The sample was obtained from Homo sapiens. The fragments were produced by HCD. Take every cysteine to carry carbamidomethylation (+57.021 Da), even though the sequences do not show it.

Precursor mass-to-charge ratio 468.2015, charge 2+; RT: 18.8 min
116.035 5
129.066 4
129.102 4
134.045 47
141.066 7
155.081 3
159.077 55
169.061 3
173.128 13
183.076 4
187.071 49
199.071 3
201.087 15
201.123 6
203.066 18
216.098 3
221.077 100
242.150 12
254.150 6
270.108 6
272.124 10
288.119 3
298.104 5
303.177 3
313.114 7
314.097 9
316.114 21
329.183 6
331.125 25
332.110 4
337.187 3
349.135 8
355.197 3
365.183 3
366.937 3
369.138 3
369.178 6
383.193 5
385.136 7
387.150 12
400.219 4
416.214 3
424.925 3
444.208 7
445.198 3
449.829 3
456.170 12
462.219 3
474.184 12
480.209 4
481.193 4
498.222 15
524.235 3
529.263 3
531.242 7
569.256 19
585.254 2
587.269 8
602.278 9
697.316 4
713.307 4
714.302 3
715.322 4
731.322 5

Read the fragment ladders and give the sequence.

Charge 2+ and m/z 468.2015 put the neutral mass of the precursor at 934.388 Da.

Start at 19.018 (water plus a proton) and follow the y series from the C-terminus:
y1 134.045: +115.027 = D
y2 221.077: +87.032 = S
y3 349.135: +128.058 = Q
y4 462.219: +113.084 = L/I
Between the last y ion and the whole peptide (MH+): 473.18 = unidentified residues

b ions, from the N-terminus, starting at a proton (1.007):
b 187.071: +186.064 = perhaps W, or A + D, or E + G (order unknown)
b 316.114: +129.043 = E
b 387.150: +71.036 = A
b 474.184: +87.034 = S
b 587.269: +113.085 = L/I
b 715.322: +128.053 = Q
From the last b ion to the whole peptide (MH+ - H2O): 202.06 = perhaps A + M, or D + S (order unknown)

Result: <186.064>EASLQSD, incomplete where a mass is shown. Mass does not tell L from I, so L stands for either.

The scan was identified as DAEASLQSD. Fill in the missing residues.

DA weighs 186.064, for the gap of 186.064.
The whole peptide comes to 934.388 Da, against 934.388 measured.

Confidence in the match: high
Marked peaks:
y_1-H2O 116.035
y_1 134.045
a_2 159.077
b_2-H2O 169.061
int SL-CO 173.128
int AE-H2O 183.076
b_2 187.071
int AE 201.087
int SL 201.123
y_2-H2O 203.066
int QS 216.098
y_2 221.077
int LQ 242.150
int AEA 272.124
a_3 288.119
b_3-H2O 298.104
b_3 316.114
int SLQ 329.183
y_3-H2O 331.125
y_3-NH3 332.110
y_3 349.135
b_4-H2O 369.138
b_4 387.150
int ASLQ 400.219
int SLQS 416.214
y_4-H2O 444.208
b_5-H2O 456.170
y_4 462.219
b_5 474.184
y_5-H2O 531.242
b_6-H2O 569.256
b_6 587.269
y_6-H2O 602.278
b_7-H2O 697.316
b_7 715.322
y_7-H2O 731.322